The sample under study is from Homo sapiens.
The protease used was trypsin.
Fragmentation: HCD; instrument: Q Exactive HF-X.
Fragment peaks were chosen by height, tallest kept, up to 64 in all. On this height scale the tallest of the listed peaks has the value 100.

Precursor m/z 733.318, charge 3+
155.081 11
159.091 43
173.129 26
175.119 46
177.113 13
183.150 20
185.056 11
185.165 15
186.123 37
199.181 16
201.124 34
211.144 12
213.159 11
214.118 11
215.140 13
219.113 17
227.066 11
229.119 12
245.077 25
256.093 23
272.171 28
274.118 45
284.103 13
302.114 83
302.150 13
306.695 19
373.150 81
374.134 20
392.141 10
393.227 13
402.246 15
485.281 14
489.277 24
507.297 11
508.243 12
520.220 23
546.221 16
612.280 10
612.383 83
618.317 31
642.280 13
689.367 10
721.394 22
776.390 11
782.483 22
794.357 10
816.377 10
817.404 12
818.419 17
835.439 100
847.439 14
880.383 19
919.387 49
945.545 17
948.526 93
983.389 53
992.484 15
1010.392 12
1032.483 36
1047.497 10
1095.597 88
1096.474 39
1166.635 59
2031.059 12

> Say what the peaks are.
y1 = 175.119, b2-H2O = 227.066, b2 = 245.077, b3-H2O = 374.134, b3 = 392.141, y3 = 402.246, y4 = 489.277, b5-H2O = 546.221, y5 = 618.317, y7 = 880.383, y8-CH4SO = 919.387, y8 = 983.389, y9-CH4SO = 1032.483, y9 = 1096.474

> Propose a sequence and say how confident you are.
EDFATFDYILCM(+15.99)DESNLR (secure)

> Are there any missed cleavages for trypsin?
Missed cleavages: none.

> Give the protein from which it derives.
Low molecular weight phosphotyrosine protein phosphatase (ACP1, P24666), residues 81 to 98.

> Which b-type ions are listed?
b2 and b3.